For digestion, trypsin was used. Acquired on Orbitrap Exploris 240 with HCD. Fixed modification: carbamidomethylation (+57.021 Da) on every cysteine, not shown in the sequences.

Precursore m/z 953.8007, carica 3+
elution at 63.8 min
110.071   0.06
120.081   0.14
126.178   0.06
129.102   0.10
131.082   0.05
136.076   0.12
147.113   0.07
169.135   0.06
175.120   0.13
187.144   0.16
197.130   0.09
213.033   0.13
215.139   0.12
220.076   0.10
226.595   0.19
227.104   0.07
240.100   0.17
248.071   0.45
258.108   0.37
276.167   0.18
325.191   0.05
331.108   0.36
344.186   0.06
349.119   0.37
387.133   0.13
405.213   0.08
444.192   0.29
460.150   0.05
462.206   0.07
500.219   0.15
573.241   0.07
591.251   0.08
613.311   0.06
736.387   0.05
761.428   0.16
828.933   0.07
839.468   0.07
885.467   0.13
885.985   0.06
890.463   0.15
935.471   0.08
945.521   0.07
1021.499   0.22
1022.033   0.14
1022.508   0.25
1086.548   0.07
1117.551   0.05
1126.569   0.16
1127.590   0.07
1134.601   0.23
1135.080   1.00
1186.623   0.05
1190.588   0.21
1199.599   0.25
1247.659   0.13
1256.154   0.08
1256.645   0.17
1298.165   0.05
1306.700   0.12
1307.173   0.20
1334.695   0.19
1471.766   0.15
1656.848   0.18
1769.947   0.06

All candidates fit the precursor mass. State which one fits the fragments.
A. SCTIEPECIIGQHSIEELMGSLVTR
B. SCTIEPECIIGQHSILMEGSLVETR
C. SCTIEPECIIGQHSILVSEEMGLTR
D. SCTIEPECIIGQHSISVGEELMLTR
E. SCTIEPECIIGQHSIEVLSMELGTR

B - SCTIEPECIIGQHSILMEGSLVETR. Matched ions (b and y): 20 for A, 24 for B, 21 for C, 20 for D and 20 for E.

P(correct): 99%
Identified fragments: 110.071 (imm(H)), 175.120 (y1+), 187.144 (TI-CO internal), 197.130 (TI-H2O internal), 215.139 (TI internal), 220.076 (a2+), 227.104 (EP internal), 248.071 (b2+), 276.167 (y2+), 331.108 (b3-H2O+), 344.186 (y6-NH3++), 349.119 (b3+), 387.133 (PEC internal), 405.213 (y3+), 444.192 (b4-H2O+), 462.206 (b4+), 500.219 (PECI internal), 573.241 (b5-H2O+), 591.251 (b5+), 736.387 (y13++), 761.428 (y7+), 828.933 (y15++), 885.467 (y16++), 890.463 (y8+), 1021.499 (y9+), 1022.033 (y18++), 1022.508 (y9+ isotope), 1086.548 (y19++), 1117.551 (y10-NH3+), 1126.569 (y20-NH3++), 1134.601 (y10+), 1135.080 (y20++), 1190.588 (y21-H2O++), 1199.599 (y21++), 1247.659 (y11+), 1256.154 (y22++), 1298.165 (y23-NH3++), 1334.695 (y12+), 1471.766 (y13+), 1656.848 (y15+), 1769.947 (y16+)